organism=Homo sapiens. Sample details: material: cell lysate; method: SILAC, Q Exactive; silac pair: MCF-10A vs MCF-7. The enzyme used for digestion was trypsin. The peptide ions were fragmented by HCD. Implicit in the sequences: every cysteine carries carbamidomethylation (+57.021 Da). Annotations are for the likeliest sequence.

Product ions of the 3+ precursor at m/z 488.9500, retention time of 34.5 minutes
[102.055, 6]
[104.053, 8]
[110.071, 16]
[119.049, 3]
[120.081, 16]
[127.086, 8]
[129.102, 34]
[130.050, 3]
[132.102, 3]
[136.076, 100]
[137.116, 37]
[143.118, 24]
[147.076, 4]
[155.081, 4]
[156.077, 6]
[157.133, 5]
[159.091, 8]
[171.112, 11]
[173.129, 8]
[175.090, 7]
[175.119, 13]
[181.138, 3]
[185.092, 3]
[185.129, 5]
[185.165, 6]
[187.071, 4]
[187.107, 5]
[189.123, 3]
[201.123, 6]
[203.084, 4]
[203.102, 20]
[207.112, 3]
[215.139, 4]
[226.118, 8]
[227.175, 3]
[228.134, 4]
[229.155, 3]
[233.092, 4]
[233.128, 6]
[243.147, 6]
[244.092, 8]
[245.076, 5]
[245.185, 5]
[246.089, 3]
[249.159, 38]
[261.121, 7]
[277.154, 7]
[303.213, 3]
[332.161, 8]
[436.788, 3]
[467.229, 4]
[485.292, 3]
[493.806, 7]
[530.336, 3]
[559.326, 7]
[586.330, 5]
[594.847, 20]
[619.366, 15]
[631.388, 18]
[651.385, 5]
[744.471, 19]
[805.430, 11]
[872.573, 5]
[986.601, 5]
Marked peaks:
175.119 → y1+ +R
303.213 → y2+ +K
530.336 → y4+ +NI
631.388 → y5+ +T
744.471 → y6+ +L
872.573 → y7+ +K
436.788 → y7++
986.601 → y8+ +N
493.806 → y8++
559.326 → y9++ +M
594.847 → y10++ +A
651.385 → y11++ +L
277.154 → b2+ +YL
485.292 → y8-NH3++
586.330 → y10-NH3++
249.159 → a2+
157.133 → int. LA-CO
175.090 → int. AM-CO
185.129 → int. LA
203.084 → int. AM
215.139 → int. LT
228.134 → int. NI
246.089 → int. MN
104.053 → imm M
136.076 → imm Y
Interpretation: YLAMNKLTNIKR 0.99
Mods: none | Theoretical neutral mass: 1463.8283 Da | Protein match: Histidine--tRNA ligase, cytoplasmic (HARS1, P12081) | Protein's organism: Homo sapiens